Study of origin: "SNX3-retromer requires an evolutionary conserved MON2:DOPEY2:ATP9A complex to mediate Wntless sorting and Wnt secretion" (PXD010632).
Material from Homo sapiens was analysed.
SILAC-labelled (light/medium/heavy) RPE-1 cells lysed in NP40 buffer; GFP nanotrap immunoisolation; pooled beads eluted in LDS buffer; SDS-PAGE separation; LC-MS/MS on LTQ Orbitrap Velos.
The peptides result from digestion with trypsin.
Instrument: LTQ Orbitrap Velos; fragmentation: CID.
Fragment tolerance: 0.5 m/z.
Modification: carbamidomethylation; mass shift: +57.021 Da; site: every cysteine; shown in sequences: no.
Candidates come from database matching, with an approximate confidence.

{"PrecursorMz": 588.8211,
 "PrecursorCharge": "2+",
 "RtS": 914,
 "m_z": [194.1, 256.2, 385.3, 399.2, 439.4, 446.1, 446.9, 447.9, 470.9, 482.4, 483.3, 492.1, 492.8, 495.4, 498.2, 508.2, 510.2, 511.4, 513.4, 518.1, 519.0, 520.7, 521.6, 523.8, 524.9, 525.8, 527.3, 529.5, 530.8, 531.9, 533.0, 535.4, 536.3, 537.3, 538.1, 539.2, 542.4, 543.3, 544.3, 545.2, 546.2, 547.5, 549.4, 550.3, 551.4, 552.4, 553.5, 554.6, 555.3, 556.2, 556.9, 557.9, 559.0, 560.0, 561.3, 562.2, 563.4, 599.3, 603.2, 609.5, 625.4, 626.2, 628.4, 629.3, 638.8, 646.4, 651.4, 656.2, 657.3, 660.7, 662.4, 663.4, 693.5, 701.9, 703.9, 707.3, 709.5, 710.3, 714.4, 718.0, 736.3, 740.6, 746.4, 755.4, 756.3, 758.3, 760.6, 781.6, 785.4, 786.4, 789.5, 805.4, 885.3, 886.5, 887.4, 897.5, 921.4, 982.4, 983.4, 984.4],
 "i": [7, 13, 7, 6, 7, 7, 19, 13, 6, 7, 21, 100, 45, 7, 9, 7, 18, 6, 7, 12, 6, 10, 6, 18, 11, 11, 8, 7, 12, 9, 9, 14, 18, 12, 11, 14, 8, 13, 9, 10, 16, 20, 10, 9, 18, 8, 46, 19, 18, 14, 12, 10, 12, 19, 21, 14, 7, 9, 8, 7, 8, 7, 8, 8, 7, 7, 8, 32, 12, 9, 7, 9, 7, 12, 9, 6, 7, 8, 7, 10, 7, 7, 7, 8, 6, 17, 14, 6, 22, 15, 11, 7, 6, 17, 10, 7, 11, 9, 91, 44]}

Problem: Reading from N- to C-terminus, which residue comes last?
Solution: Arginine, i.e. R.

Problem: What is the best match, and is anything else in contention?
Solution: GK(+8.01)PTEASIEAR(+10.01), 99%

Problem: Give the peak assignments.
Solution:
194.1 b2+
256.2 y2+
385.3 y3+
492.1 y9++
498.2 y4+
656.2 y6+
657.3 y6+ isotope
662.4 b7-NH3+
785.4 y7+
886.5 y8+
887.4 y8+ isotope
921.4 b9+
983.4 y9+
984.4 y9+ isotope

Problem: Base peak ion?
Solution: The ion observed at m/z 492.1 is y9++. It represents the last 9 residues (PTEASIEAR), charge 2+.

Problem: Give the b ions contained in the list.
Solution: b2 and b9.

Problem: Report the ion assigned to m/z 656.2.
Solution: The signal at m/z 656.2 is annotated y6+: the last 6 residues (ASIEAR), charge 1+.